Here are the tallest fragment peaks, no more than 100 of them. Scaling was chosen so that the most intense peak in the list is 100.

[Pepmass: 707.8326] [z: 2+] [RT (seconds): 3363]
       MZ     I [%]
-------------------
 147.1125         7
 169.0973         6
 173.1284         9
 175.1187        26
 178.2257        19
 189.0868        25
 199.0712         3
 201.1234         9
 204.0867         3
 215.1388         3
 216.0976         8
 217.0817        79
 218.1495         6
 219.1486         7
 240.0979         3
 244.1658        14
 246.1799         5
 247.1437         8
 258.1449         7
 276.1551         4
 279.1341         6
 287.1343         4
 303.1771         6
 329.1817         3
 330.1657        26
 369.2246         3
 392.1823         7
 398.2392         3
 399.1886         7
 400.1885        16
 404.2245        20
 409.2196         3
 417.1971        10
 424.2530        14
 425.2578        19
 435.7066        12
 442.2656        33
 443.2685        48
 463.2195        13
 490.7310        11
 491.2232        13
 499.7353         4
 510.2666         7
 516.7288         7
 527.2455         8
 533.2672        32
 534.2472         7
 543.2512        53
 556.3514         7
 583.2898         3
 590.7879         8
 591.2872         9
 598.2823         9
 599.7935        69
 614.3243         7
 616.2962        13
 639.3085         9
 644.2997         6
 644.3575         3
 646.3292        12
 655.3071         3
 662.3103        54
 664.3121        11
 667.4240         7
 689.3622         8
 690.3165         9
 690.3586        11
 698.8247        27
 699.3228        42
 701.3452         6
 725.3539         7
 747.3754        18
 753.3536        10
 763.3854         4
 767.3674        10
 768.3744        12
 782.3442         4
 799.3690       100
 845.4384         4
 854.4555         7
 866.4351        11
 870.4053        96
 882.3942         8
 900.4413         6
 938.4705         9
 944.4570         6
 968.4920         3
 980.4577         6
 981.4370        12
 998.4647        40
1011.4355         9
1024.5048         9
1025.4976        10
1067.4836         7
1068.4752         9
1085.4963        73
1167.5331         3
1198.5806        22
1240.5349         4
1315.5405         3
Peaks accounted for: 175.1187: y1, 303.1771: y2, 404.2245: y3, 533.2672: y4, 662.3103: y5, 799.3690: y6, 400.1885: y6^2+, 870.4053: y7, 435.7066: y7^2+, 998.4647: y8, 499.7353: y8^2+, 1085.4963: y9, 543.2512: y9^2+, 1198.5806: y10, 599.7935: y10^2+, 664.3121: y11^2+, 217.0817: b2, 330.1657: b3, 417.1971: b4, 616.2962: b6, 753.3536: b7, 882.3942: b8, 1011.4355: b9, 1240.5349: b11, 644.2997: y5-H2O, 782.3442: y6-NH3, 980.4577: y8-H2O, 981.4370: y8-NH3, 490.7310: y8-H2O^2+, 491.2232: y8-NH3^2+, 1067.4836: y9-H2O, 1068.4752: y9-NH3, 534.2472: y9-H2O^2+, 590.7879: y10-H2O^2+, 655.3071: y11-H2O^2+, 199.0712: b2-H2O, 399.1886: b4-H2O, 527.2455: b5-H2O, 598.2823: b6-H2O, 189.0868: a2, 725.3539: a7, 698.8247: precursor-H2O^2+, 699.3228: precursor-NH3^2+, 173.1284: int(LS-CO), 201.1234: int(LS), 216.0976: int(SQ), 287.1343: int(SQA), 329.1817: int(LSQ), 591.2872: y10-H2O^2+ isotope
Sequence: SELSQAHEETQR
Assignment confidence: 99%
Competing matches: none
Matched intensity: 70%; Protein match: Unconventional myosin-XVIIIa (Myo18a, Q9JMH9); Position in protein: 1461-1472; Observed mass: 1413.651 Da; Cleavage: one end was not made by the enzyme

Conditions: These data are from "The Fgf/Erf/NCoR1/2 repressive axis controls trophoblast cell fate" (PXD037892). The sample material stems from Mus musculus. Conditions of this sample: strain: TSGFP trophoblast stem cell line; material: trophoblast stem cells; genotype: Tbl1x-3xFlag overexpression; treatment: PD0325901; dose: 3 µM; extract: anti-FLAG co-immunoprecipitation of nuclear extract, on-bead digest; method: Orbitrap Fusion Lumos. The proteins underwent trypsin digestion. Method used for fragmentation: HCD.